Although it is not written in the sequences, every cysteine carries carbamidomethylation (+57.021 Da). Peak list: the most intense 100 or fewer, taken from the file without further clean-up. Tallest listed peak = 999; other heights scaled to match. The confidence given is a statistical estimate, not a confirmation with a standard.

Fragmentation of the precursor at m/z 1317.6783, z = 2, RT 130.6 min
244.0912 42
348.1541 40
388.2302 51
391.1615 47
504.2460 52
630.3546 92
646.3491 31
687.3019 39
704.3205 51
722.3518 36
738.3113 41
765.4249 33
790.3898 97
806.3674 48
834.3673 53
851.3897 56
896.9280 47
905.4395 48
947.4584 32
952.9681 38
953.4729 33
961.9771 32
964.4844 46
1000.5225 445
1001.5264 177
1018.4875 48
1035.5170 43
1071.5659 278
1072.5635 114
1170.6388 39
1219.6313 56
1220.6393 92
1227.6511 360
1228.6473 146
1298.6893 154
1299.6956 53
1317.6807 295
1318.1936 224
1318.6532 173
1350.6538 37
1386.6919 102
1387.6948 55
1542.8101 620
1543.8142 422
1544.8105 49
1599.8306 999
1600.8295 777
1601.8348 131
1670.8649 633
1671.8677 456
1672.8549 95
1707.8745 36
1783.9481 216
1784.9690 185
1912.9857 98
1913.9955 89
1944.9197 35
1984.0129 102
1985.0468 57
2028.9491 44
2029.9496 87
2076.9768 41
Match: LFNEFAELAGPFAGVAPLCLENVR - firm, 99%
Chemical formula: C121H184N30O34S
Cleavages seen: 15 of 23
Source protein: AMB antimetabolite synthetase AmbE (ambE, Q9I1H3)
Protein positions: 284-307
Precursor neutral mass: 2633.342 Da
Order not shown by the fragments: L1-E4, P11-F12, P17-L18, L20-E21, N22-R24
What each peak is:
m/z 244.09: int(NE)
m/z 348.15: int(EFA)
m/z 388.23: y3
m/z 391.16: int(FNE)
m/z 504.25: b4
m/z 630.35: y5
m/z 722.35: b6
m/z 790.39: y6
m/z 834.37: b7-17
m/z 851.39: b7
m/z 947.46: b8-17
m/z 964.48: b8
m/z 1000.52: y8
m/z 1001.53: y8 isotope
m/z 1018.49: b9-17
m/z 1035.52: b9
m/z 1071.57: y9
m/z 1072.56: y9 isotope
m/z 1170.64: y10
m/z 1227.65: y11
m/z 1228.65: y11 isotope
m/z 1298.69: y12
m/z 1299.70: y12 isotope
m/z 1317.68: precursor^2+
m/z 1318.19: precursor^2+ isotope
m/z 1542.81: y14
m/z 1543.81: y14 isotope
m/z 1544.81: y14 2nd isotope
m/z 1599.83: y15
m/z 1600.83: y15 isotope
m/z 1601.83: y15 2nd isotope
m/z 1670.86: y16
m/z 1671.87: y16 isotope
m/z 1783.95: y17
m/z 1912.99: y18
m/z 1914.00: y18 isotope
m/z 1984.01: y19

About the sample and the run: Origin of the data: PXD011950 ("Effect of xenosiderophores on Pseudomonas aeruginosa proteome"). Sample organism: Pseudomonas aeruginosa PAO1. Sample details: strain: PAO1; material: cell lysate; medium: iron-starvation medium. Digestion protease: trypsin. These spectra were measured on Q Exactive.